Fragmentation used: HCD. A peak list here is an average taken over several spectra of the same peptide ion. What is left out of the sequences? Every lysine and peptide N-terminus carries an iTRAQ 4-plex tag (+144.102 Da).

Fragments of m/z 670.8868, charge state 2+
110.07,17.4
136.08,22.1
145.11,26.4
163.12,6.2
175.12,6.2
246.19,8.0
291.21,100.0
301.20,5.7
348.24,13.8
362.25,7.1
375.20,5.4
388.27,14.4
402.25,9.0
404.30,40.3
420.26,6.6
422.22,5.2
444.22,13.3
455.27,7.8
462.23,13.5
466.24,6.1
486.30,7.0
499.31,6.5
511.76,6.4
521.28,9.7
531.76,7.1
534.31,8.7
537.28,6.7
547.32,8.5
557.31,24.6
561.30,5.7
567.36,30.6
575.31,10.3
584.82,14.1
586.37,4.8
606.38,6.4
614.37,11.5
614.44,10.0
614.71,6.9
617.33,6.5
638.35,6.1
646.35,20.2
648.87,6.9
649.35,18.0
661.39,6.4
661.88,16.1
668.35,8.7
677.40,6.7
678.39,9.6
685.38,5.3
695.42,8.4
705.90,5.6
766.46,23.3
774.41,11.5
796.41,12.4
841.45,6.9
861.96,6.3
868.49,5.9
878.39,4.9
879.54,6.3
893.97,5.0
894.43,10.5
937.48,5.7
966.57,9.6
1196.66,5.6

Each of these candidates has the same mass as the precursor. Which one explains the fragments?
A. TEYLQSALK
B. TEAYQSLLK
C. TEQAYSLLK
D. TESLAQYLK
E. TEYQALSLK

The answer is D. Ion types: b and y; matched: 6 for A, 5 for B, 5 for C, 13 for D and 6 for E.

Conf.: 99%
Ions assigned: y_1+ = 291.21 | y_2+ = 404.30 | y_3+ = 567.36 | whole tag = 145.11 | b_4-H2O+ = 557.31 | y_5+ = 766.46 | imm Y = 136.08 | b_5+ = 646.35 | p-H2O++ = 661.88 | b_3+ = 462.23 | b_3-H2O+ = 444.22 | b_6+ = 774.41 | b_4+ = 575.31 | y_4-NH3+ = 678.39 | y_7+ = 966.57 | a_4+ = 547.32 | y_4+ = 695.42 | y_4-H2O+ = 677.40 | y_6+ = 879.54 | b_7+ = 937.48 | b_2+ = 375.20